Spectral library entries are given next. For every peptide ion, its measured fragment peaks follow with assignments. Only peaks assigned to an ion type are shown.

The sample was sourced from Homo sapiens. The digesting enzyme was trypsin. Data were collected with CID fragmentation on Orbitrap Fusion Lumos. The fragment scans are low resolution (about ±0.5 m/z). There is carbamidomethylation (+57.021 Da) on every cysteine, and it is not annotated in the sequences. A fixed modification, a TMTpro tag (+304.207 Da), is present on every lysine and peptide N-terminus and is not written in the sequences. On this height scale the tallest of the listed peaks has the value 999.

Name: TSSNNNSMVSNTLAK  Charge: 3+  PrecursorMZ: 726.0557
451.39	340	y1
452.31	56	y1 M+1
504.30	24	y2-H2O
522.40	605	y2
523.42	136	y2 M+1
570.99	39	b8 2+
620.49	134	b9 2+
635.49	111	y3
636.50	23	y3 M+1
664.04	47	b10 2+
720.15	97	parent-H2O 3+
736.54	24	y4
771.64	365	b12 2+
819.23	999	b13-H2O 2+
828.18	295	b13 2+
863.73	417	b14 2+
919.57	24	y6-H2O
920.51	27	y6-NH3
937.57	36	y6
1009.51	29	b7
1010.38	17	b7 M+1
1140.64	22	b8
1239.77	57	b9
Match confidence: secure, 99%

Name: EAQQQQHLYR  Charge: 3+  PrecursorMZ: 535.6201
175.20	45	y1
338.30	149	y2
433.31	22	y3-H2O
434.34	146	b1
451.29	122	y3
505.55	168	b2
530.08	999	parent-H2O 3+
577.86	206	b7 2+
586.41	48	y9 2+
588.31	203	y4
589.39	28	y4 M+1
633.36	187	b3
634.51	201	b8 2+
716.19	303	b9 2+
761.38	85	b4
844.48	95	y6
889.39	29	b5
972.48	41	y7
973.47	23	y7 M+1
1017.65	26	b6
Match confidence: secure, 99%

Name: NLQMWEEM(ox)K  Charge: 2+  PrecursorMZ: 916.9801
451.43	276	y1
598.40	176	y2
660.48	391	b3
791.41	440	b4
792.47	173	b4 M+1
856.39	323	y4
908.28	999	parent-H2O 2+
977.55	335	b5
1042.71	446	y5
1106.78	438	b6
1235.61	327	b7
Match confidence: secure, 99%

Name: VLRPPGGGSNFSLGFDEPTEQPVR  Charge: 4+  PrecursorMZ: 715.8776
371.40	547	y3
372.34	89	y3 M+1
413.84	430	y7 2+
499.40	316	y4
500.32	94	y4 M+1
609.58	162	y10 2+
620.69	86	b10 2+
638.19	119	y11 2+
673.43	116	b3
694.45	416	y12 2+
737.71	372	b12 2+
794.34	999	b13 2+
822.92	743	b14 2+
826.41	695	y7
827.43	349	y7 M+1
953.52	105	b16 2+
1070.49	153	y9
1181.94	82	b20 2+
Match confidence: secure, 99%